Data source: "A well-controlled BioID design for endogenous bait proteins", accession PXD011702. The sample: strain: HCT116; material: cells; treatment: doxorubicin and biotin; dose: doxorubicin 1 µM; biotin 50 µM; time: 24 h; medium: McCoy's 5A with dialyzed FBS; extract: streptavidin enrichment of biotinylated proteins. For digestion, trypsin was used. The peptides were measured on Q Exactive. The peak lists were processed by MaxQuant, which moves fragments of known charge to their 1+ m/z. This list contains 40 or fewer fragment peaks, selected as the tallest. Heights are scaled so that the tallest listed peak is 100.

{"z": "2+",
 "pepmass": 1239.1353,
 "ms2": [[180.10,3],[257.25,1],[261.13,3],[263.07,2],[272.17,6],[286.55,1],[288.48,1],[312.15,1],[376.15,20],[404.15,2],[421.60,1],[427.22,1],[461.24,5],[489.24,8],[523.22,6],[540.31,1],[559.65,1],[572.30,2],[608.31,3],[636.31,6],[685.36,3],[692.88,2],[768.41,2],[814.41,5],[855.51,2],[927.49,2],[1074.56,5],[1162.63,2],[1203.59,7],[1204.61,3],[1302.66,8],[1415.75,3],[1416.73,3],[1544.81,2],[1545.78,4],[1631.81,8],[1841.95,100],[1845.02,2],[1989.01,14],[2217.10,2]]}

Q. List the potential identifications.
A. LM[Oxidation]DLFPLSELVEFLEANEVPR - 99%

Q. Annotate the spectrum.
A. 261.13 b_2, 263.07 int(M[Oxidation]D), 272.17 y_2, 312.15 b_3-CH4SO, 376.15 b_3, 427.22 int(PLSE), 461.24 a_4, 489.24 b_4, 523.22 int(M[Oxidation]DLF), 572.30 b_5-CH4SO, 608.31 a_5, 636.31 b_5, 685.36 y_6, 814.41 y_7, 927.49 y_8, 1074.56 y_9, 1203.59 y_10, 1302.66 y_11, 1415.75 y_12, 1544.81 y_13, 1631.81 y_14, 1841.95 y_16, 1989.01 y_17, 2217.10 y_19

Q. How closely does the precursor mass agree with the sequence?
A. A theoretical m/z of 1239.1353 puts the error at 0.0 ppm.

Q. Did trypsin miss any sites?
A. None.

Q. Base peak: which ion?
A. That peak, m/z 1841.95, is y_16: the last 16 residues (PLSELVEFLEANEVPR), charge 1+.